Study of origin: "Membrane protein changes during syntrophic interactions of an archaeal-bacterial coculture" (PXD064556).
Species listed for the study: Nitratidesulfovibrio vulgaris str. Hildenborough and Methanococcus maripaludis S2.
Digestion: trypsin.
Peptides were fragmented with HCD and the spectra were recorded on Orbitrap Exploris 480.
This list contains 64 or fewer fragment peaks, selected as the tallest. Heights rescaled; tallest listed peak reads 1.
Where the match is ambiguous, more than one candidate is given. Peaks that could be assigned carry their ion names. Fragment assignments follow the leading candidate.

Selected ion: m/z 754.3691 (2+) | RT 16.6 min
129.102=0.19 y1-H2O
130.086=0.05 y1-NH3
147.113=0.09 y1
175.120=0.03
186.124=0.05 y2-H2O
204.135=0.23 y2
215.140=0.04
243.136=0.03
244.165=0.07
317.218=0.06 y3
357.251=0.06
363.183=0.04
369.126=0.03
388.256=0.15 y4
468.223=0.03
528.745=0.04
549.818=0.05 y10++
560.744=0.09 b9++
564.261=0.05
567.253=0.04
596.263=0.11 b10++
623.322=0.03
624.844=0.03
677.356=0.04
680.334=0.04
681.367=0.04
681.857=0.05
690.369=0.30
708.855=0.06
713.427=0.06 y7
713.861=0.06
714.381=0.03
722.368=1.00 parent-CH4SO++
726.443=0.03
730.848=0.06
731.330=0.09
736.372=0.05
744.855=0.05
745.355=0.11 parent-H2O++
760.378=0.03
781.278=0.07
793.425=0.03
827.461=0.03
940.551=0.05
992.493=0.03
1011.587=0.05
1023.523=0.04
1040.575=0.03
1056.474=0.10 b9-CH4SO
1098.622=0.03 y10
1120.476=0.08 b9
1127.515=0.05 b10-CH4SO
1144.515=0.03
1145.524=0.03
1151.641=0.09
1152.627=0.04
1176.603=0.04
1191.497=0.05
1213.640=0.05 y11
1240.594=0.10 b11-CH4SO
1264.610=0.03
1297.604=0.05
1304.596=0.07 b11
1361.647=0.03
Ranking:
1. M[Oxidation]M[Oxidation]DTQRPLDALGK (99%)
Modified residues: oxidation on M1 and oxidation on M2
Monoisotopic mass: 1506.7170 Da
Precursor error: +4.4 ppm
Bonds covered: 7 of 12
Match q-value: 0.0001
Neutral mass: 1506.724 Da
Residues the ladder does not order: T4-R6, P7-D9